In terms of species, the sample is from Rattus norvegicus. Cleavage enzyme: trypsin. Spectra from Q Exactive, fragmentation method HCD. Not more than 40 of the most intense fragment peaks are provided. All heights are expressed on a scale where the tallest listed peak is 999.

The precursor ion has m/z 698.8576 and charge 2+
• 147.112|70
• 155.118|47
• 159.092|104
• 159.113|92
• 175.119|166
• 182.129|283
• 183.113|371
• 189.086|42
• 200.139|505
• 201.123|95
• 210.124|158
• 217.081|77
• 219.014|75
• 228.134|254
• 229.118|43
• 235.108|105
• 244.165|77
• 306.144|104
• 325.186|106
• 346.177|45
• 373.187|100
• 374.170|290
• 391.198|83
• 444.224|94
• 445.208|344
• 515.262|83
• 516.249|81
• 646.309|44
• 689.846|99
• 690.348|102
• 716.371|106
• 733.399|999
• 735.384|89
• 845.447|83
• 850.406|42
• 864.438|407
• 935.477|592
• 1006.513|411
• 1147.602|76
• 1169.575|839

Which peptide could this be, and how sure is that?
QVYAAMPINSFR (confidence 99%)

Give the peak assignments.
{"175.12": "y1", "200.14": "a2", "210.12": "b2-H2O", "228.13": "b2", "235.11": "internal YA", "306.14": "internal YAA", "325.19": "internal PIN", "373.19": "b3-H2O", "374.17": "b3-NH3", "391.20": "b3", "444.22": "b4-H2O", "445.21": "b4-NH3", "515.26": "b5-H2O", "516.25": "b5-NH3", "689.85": "precursor-H2O^2+", "690.35": "precursor-NH3^2+", "716.37": "y6-NH3", "733.40": "y6", "864.44": "y7", "935.48": "y8", "1006.51": "y9", "1169.58": "y10"}

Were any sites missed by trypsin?
Zero missed sites.

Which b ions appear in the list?
b2 and b3.

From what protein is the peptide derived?
Zinc finger protein 148 (Znf148, Q62806), residues 649 to 660 (shared; other genes: 1).

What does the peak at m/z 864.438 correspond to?
What appears at m/z 864.438 is y7, namely the last 7 residues (MPINSFR), charge 1+.